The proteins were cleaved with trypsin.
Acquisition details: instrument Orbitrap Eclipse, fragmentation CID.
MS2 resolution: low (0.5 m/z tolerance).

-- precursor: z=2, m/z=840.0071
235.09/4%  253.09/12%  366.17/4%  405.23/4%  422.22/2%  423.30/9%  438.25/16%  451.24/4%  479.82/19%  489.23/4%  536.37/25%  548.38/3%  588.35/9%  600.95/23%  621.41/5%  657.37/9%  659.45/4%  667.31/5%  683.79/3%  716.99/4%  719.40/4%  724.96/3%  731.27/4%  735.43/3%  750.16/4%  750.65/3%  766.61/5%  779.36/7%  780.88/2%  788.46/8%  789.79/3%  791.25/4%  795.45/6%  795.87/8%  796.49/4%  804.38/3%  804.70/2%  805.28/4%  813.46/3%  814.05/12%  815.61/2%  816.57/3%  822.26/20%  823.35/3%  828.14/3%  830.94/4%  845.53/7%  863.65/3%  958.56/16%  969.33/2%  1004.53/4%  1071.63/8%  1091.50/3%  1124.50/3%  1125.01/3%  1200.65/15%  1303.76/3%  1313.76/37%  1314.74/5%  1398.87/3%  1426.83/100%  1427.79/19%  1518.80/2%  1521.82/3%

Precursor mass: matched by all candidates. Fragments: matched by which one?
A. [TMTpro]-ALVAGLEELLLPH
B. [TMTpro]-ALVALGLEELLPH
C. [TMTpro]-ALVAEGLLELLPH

C
Matched b and y ions per candidate: 11 for A, 11 for B and 14 for C.

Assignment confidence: 0.99
Fragment annotation: 253.09 y2; 366.17 y3; 1091.50 y10; 1303.76 y12; 489.23 b2; 588.35 b3; 659.45 b4; 788.46 b5; 845.53 b6; 958.56 b7; 1071.63 b8; 1200.65 b9; 1313.76 b10; 1426.83 b11; 235.09 y2-H2O; 1398.87 a11; 830.94 precursor-H2O²⁺; 1314.74 b10 M+1; 1427.79 b11 M+1